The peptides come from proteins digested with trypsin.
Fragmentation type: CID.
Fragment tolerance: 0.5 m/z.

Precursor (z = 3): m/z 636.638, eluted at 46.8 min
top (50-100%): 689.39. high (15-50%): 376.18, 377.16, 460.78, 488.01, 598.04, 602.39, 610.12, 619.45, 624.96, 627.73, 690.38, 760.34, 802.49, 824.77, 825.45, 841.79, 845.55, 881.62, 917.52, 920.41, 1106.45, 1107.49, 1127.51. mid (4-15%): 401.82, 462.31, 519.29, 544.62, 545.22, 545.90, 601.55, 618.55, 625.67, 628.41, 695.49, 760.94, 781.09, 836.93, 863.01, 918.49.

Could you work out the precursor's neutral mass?
Evaluating 3 × (m/z − 1.00728) gives 1906.892 Da.

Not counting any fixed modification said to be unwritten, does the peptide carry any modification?
No, none.

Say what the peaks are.
y5 602.39 | y6 689.39 | y7 802.49 | y7²⁺ 401.82 | y8 917.52 | y13²⁺ 695.49 | y15²⁺ 781.09 | y16²⁺ 845.55 | b5 519.29 | b9 920.41 | b9²⁺ 460.78 | b11 1106.45 | b15²⁺ 760.34 | b16²⁺ 824.77 | b17²⁺ 881.62 | a4 377.16 | y6 iso1 690.38 | y8 iso1 918.49 | b11 iso1 1107.49

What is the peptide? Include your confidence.
AFEGNTGNEADISNVEIK
P(correct): 99%

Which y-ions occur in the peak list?
y5, y6, y7, y8, y13, y15 and y16.

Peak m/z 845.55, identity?
What appears at m/z 845.55 is y16²⁺, namely the last 16 residues (EGNTGNEADISNVEIK), charge 2+.

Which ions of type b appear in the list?
b5, b9, b11, b15, b16 and b17.